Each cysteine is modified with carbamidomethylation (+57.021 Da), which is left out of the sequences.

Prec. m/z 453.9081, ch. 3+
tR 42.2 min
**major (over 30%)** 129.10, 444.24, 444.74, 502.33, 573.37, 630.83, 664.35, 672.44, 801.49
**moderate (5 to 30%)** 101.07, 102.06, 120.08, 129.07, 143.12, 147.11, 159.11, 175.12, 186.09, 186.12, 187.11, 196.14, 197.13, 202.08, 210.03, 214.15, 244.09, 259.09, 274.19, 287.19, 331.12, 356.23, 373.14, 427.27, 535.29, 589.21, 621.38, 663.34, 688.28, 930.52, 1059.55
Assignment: VSNEEEVAGGKLK (prob. 0.99)
Elemental formula: C57H98N16O22
Share of listed intensity explained: 65%
Bond coverage: 8 of 12
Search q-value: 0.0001
Organism: Arabidopsis thaliana
Measured neutral mass: 1358.702 Da
Residues the ladder does not order: N3-E4, G9-L12
What each peak is:
101.07: int AG-CO
102.06: immonium E
129.07: int AG
129.10: y1-H2O
147.11: y1
159.11: a2
186.09: int AGG
186.12: int GK
187.11: b2
202.08: int SN
244.09: int NE
259.09: int EE
287.19: y6++
331.12: int SNE
356.23: int GGKL
373.14: int NEE
502.33: y5
573.37: y6
630.83: y12++
672.44: y7
688.28: b6
801.49: y8
930.52: y9

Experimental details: organism=Arabidopsis thaliana. Sample conditions: strain: Col-0; material: flower buds. The sample was digested using trypsin. Acquisition was done on Q Exactive.